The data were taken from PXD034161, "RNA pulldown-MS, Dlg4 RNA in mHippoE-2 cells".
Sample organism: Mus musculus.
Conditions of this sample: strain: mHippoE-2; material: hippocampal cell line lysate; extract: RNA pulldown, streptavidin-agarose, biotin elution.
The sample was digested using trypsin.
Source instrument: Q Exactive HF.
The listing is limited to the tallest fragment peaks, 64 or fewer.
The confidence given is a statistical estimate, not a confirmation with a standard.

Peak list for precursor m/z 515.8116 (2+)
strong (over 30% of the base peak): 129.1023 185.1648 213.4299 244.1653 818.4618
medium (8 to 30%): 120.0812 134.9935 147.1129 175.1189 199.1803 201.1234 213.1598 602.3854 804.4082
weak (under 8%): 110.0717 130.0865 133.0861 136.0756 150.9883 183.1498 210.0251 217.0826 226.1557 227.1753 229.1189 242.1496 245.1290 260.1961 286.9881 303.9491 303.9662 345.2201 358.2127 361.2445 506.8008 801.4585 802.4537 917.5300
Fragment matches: 818.4618: y7; 185.1648: a2; 129.1023: y1-H2O; 213.1598: b2; 147.1129: y1; 602.3854: y5; 917.5300: y8; 260.1961: y2; 361.2445: y3; 217.0826: internal-SE; 242.1496: internal-IQ; 506.8008: prec-H2O++; 130.0865: y1-NH3
Best match: LVSEIQTLK
P(correct): 99%
PTMs: none; Formula: C46H83N11O15; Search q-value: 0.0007; Source protein: Tax1-binding protein 1 homolog (Tax1bp1, Q3UKC1); Measured neutral mass: 1029.609 Da